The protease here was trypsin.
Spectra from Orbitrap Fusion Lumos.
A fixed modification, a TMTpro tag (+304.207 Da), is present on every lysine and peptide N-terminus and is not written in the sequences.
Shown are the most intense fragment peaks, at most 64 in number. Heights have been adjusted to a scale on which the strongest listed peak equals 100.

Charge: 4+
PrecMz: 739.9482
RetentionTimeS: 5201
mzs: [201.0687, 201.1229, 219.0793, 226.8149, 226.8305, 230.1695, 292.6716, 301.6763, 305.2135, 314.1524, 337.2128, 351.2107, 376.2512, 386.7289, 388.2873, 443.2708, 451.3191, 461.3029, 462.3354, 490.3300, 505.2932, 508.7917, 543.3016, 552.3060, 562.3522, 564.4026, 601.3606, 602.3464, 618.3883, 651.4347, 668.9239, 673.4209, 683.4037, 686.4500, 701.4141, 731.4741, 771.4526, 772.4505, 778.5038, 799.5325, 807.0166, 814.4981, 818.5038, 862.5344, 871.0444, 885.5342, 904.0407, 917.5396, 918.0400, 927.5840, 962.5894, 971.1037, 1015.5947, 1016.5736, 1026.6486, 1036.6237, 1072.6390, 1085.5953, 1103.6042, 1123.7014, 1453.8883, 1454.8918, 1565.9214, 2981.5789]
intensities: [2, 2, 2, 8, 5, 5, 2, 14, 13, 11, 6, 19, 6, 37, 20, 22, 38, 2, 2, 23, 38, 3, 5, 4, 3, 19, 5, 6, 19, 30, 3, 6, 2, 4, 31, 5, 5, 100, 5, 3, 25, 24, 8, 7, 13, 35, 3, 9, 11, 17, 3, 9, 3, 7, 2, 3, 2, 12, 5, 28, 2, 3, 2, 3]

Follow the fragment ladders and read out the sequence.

For precursor m/z 739.9482 and charge 4+: neutral mass 2955.764 Da.

y series read C-terminus first; origin at water plus a proton (19.018):
y1 451.3191: +432.3013 = K(+304.21)
y2 564.4026: +113.0835 = L/I
y3 651.4347: +87.0321 = S
y4 814.4981: +163.0634 = Y
y5 927.5840: +113.0859 = L/I
y6 1026.6486: +99.0646 = V
y7 1123.7014: +97.0528 = P
Remaining mass between the last y ion and MH+: 1833.07 = residues left unassigned

Starting from a proton (1.007), the b series reads from the N-terminus:
b1 376.2512: +375.2439 = A with the terminal +304.21
b2 505.2932: +129.0420 = E
b3 602.3464: +97.0532 = P
b4 701.4141: +99.0677 = V
b5 772.4505: +71.0364 = A
b6 885.5342: +113.0837 = L/I
b7 1016.5736: +131.0394 = M
b8 1103.6042: +87.0306 = S

Between the cleavages of b 1103.6042 and y 1123.7014, by the precursor mass: 730.47 = residues left unassigned

Putting the steps together: AEPVALMS{730.47}PVLYSLK. This is not a full sequence. Read L as L or I.

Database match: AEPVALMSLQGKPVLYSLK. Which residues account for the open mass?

LQGK[TMTpro] accounts for the 730.47 gap (calc. 730.466).
The peptide's calculated mass is 2955.765 Da.

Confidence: very strong, 99%
Labelled peaks:
* 201.0687 = internal MS-H2O
* 201.1229 = internal SL
* 219.0793 = internal MS
* 305.2135 = whole tag
* 376.2512 = b1
* 451.3191 = y1
* 462.3354 = internal GK-CO
* 490.3300 = internal GK
* 505.2932 = b2
* 562.3522 = y7 2+
* 564.4026 = y2
* 602.3464 = b3
* 618.3883 = internal QGK
* 651.4347 = y3
* 673.4209 = a4
* 683.4037 = b4-H2O
* 686.4500 = internal GKPV
* 701.4141 = b4
* 731.4741 = internal LQGK
* 772.4505 = b5
* 778.5038 = y8 2+
* 807.0166 = y9 2+
* 814.4981 = y4
* 862.5344 = y10-NH3 2+
* 871.0444 = y10 2+
* 885.5342 = b6
* 917.5396 = b12 2+
* 918.0400 = b12 2+ M+1
* 927.5840 = y5
* 962.5894 = y12-NH3 2+
* 971.1037 = y12 2+
* 1015.5947 = b14 2+
* 1016.5736 = b7
* 1026.6486 = y6
* 1036.6237 = y13 2+
* 1085.5953 = b8-H2O
* 1103.6042 = b8
* 1123.7014 = y7